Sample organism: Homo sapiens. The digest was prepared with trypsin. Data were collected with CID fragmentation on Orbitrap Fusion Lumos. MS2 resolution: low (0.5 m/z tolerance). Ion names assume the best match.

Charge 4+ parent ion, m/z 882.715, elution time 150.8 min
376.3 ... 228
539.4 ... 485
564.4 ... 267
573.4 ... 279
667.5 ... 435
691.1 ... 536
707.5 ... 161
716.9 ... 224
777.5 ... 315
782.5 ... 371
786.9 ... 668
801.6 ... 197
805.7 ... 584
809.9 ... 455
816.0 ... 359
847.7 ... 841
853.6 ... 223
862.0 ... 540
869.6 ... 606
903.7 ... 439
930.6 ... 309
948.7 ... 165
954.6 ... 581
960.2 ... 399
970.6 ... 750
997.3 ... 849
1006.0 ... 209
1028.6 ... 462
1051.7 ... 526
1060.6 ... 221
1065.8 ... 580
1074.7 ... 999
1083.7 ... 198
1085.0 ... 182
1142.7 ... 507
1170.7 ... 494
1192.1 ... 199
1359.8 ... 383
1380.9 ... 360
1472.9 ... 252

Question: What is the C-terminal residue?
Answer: Lysine, symbol K.

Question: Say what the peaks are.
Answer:
y1 +K[TMT6plex]	376.3
y2 +Y	539.4
y3 +Q	667.5
y4 +D	782.5
y5 +S	869.6
y6 +T	970.6
y7 +L	1083.7
y8 +S	1170.7
y10 +PL	1380.9
y10²⁺	691.1
y14²⁺	903.7
y15²⁺ +I	960.2
y16²⁺ +H	1028.6
y17²⁺ +L	1085.0
y18²⁺ +D	1142.7
y19²⁺ +V	1192.1
b7	801.6
b8 +E	930.6
b12	1359.8
b13 +L	1472.9
b14²⁺ +H	805.7
b15²⁺ +I	862.0
b19²⁺	1074.7
b19³⁺	716.9
b21³⁺ +PL	786.9
b22³⁺ +S	816.0
b26³⁺	954.6
b28³⁺ +QY	1051.7
b19-H2O²⁺	1065.8
b10²⁺ or a5	573.4
b27³⁺ or b18-H2O²⁺	997.3
b18²⁺ or y25³⁺	1006.0

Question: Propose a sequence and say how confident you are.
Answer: [TMT6plex]-VGGASSLENTVDLHISNSHPLSLTSDQYK[TMT6plex]
Conf.: high
Other contenders: -

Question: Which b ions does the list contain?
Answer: b7, b8, b12, b13, b14, b15, b19, b21, b22, b26 and b28.

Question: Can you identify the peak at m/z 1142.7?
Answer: The peak at m/z 1142.7 is assigned to y18²⁺, which represents the last 18 residues (DLHISNSHPLSLTSDQYK), charge 2+.

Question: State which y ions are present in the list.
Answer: y1, y2, y3, y4, y5, y6, y7, y8, y10, y14, y15, y16, y17, y18 and y19.